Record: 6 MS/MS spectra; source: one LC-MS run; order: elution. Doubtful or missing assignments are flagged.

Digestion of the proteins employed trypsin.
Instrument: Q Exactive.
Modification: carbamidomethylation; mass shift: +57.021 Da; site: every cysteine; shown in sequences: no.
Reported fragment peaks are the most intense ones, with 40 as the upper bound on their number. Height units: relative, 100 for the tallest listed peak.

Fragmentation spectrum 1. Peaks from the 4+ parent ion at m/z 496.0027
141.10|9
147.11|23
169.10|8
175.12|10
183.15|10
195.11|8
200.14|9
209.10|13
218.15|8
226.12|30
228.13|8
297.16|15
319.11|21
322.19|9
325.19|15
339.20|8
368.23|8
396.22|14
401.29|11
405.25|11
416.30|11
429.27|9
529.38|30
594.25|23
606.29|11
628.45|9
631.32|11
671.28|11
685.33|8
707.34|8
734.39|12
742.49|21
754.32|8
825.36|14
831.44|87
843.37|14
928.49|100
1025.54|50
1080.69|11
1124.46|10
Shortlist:
  VAGINACGRGPFSEISAFK - 0.45
Observed mass: 1979.982 Da
Fragment ions:
* 147.11 = y1
* 200.14 = a3
* 228.13 = b3
* 928.49 = y8
* 1025.54 = y9

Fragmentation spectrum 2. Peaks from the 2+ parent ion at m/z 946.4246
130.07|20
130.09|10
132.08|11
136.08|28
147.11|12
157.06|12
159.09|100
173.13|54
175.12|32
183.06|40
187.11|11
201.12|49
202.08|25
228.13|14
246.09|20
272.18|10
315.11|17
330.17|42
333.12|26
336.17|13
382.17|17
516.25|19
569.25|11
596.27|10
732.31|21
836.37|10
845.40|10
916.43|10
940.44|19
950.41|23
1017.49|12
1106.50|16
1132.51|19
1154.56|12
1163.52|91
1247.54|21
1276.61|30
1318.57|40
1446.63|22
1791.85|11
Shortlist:
  MNSLQADDTAIYYCAR - 0.90
Error: +5.6 ppm
Explained intensity: 30%
Bonds covered: 12 of 15
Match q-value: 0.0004
Observed mass: 1890.835 Da
Stretches of unproven order: M1-N2, Y13-A15
Fragment ions:
* 136.08 = immonium Y
* 175.12 = y1
* 246.09 = b2
* 315.11 = b3-18
* 333.12 = b3
* 569.25 = y4
* 732.31 = y5
* 845.40 = y6
* 916.43 = y7
* 1017.49 = y8
* 1132.51 = y9
* 1247.54 = y10
* 1318.57 = y11
* 1446.63 = y12

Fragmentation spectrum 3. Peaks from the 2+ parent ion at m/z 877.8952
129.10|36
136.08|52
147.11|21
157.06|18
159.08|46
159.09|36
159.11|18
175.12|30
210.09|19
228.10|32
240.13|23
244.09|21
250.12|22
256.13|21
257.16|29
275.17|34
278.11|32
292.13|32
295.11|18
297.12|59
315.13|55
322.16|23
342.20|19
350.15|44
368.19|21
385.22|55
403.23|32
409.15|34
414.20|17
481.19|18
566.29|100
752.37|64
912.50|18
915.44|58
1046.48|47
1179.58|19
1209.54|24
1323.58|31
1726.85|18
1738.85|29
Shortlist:
  ASSSVNYMYWYQQK - 0.99
Error: -0.7 ppm
Explained intensity: 75%
Bonds covered: 10 of 13
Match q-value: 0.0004
Observed mass: 1753.776 Da
Stretches of unproven order: A1-S2, S3-V5
Fragment ions:
* 129.10 = y1-18
* 136.08 = immonium Y
* 147.11 = y1
* 159.08 = b2
* 159.09 = immonium W
* 228.10 = b3-18
* 250.12 = int(NY-28)
* 257.16 = y2-18
* 275.17 = y2
* 278.11 = int(NY)
* 292.13 = int(YQ)
* 295.11 = int(YM)
* 315.13 = b4-18
* 322.16 = int(YW-28)
* 350.15 = int(YW)
* 385.22 = y3-18
* 403.23 = y3
* 409.15 = int(NYM)
* 414.20 = b5-18
* 481.19 = int(MYW)
* 566.29 = y4
* 752.37 = y5
* 915.44 = y6
* 1046.48 = y7
* 1209.54 = y8
* 1323.58 = y9

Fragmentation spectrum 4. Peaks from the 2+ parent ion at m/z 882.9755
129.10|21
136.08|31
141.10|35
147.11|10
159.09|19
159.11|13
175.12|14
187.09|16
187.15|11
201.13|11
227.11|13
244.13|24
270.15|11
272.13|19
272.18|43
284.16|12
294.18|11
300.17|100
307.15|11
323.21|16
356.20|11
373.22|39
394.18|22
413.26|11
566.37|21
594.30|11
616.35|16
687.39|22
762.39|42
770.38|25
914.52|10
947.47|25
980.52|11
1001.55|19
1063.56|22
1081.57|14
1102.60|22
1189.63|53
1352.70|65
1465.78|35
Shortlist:
  LWIYSTSNLASGVPTR - 0.90
Error: +9.0 ppm
Explained intensity: 60%
Bonds covered: 10 of 15
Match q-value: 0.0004
Observed mass: 1763.936 Da
Stretches of unproven order: L1-W2, N8-L9, S11-V13, P14-T15
Fragment ions:
* 136.08 = immonium Y
* 159.09 = immonium W
* 175.12 = y1
* 244.13 = int(SGV)
* 272.18 = a2
* 300.17 = b2
* 356.20 = y3-17
* 373.22 = y3
* 413.26 = b3
* 616.35 = y6
* 687.39 = y7
* 914.52 = y9
* 947.47 = b8-18
* 1001.55 = y10
* 1102.60 = y11
* 1189.63 = y12
* 1352.70 = y13
* 1465.78 = y14

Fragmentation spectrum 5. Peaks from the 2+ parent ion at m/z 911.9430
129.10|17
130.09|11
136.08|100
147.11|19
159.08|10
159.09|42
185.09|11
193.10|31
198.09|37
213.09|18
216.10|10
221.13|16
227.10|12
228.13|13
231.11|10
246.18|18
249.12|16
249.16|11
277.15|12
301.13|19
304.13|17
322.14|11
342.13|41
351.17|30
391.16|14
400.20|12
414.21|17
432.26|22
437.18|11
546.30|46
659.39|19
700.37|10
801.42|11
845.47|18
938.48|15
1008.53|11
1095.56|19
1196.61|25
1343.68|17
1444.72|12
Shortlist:
  ASGYTFTSYWINWVK - 0.99
Error: -0.6 ppm
Explained intensity: 73%
Bonds covered: 13 of 14
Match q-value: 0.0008
Observed mass: 1821.871 Da
Stretches of unproven order: A1-S2
Fragment ions:
* 129.10 = y1-18
* 130.09 = y1-17
* 136.08 = immonium Y
* 147.11 = y1
* 159.08 = b2
* 159.09 = immonium W
* 198.09 = b3-18
* 216.10 = b3
* 221.13 = int(TF-28)
* 228.13 = int(IN)
* 231.11 = int(TF-18)
* 246.18 = y2
* 249.12 = int(TF)
* 301.13 = int(NW)
* 304.13 = int(GYT-18)
* 322.14 = int(GYT)
* 400.20 = int(NWV)
* 414.21 = int(WIN)
* 432.26 = y3
* 437.18 = int(SYW)
* 546.30 = y4
* 659.39 = y5
* 845.47 = y6
* 1008.53 = y7
* 1095.56 = y8
* 1196.61 = y9
* 1343.68 = y10
* 1444.72 = y11

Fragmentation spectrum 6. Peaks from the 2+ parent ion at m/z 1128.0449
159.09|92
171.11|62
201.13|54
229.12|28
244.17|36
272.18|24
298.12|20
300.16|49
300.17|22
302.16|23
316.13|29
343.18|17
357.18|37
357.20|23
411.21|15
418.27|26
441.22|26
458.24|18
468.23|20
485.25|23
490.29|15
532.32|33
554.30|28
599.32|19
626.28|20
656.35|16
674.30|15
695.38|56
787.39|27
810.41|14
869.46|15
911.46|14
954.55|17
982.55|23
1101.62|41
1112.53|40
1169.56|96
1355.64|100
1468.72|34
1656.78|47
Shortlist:
  GLEWLGMIWGGGSTDYNSALK - 0.99
Error: +1.1 ppm
Explained intensity: 67%
Bonds covered: 13 of 20
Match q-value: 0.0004
Observed mass: 2254.075 Da
Stretches of unproven order: G1-L2, W4-L5, G11-S13, S18-K21
Fragment ions:
* 159.09 = immonium W
* 171.11 = b2
* 272.18 = int(WL-28)
* 298.12 = int(EW-18)
* 300.16 = b3
* 300.17 = int(WL)
* 302.16 = int(LGM)
* 316.13 = int(EW)
* 357.20 = int(WLG)
* 418.27 = y4
* 468.23 = b4-18
* 532.32 = y5
* 599.32 = b5
* 656.35 = b6
* 695.38 = y6
* 787.39 = b7
* 810.41 = y7
* 911.46 = y8
* 1112.53 = y11
* 1169.56 = y12
* 1355.64 = y13
* 1468.72 = y14
* 1656.78 = y16